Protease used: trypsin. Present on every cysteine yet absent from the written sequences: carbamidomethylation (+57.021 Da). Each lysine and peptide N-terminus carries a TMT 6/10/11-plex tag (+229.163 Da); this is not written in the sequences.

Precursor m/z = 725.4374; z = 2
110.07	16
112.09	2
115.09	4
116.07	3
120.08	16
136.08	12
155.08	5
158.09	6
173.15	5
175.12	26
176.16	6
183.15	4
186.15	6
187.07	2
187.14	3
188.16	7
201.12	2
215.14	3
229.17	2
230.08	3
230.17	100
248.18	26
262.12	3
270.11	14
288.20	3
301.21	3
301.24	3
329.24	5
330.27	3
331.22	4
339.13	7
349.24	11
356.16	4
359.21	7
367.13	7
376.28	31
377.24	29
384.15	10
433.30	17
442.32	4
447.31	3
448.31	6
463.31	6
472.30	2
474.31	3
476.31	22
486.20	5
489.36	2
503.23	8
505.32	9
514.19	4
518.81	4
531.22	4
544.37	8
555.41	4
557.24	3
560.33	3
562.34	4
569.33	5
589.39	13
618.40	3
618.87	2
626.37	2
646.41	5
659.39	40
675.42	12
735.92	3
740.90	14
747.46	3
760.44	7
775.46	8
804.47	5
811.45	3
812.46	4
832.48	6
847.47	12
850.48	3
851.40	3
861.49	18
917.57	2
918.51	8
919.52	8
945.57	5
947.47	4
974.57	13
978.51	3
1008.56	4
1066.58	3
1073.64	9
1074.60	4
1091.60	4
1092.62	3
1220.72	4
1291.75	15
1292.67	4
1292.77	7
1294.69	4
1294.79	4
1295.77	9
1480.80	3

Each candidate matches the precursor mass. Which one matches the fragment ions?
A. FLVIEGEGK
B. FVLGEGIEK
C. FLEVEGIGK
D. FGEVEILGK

The answer is B, FVLGEGIEK. Matches among the b and y ions: 8 for A, 15 for B, 6 for C and 5 for D.

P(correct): 99%
Annotated peaks:
120.08: imm. F
230.17: intact tag
349.24: a1+
376.28: y1+
377.24: b1+
448.31: a2+
476.31: b2+
505.32: y2+
589.39: b3+
618.40: y3+
646.41: b4+
675.42: y4+
747.46: a5+
775.46: b5+
804.47: y5+
832.48: b6+
861.49: y6+
974.57: y7+
1073.64: y8+
1074.60: b8+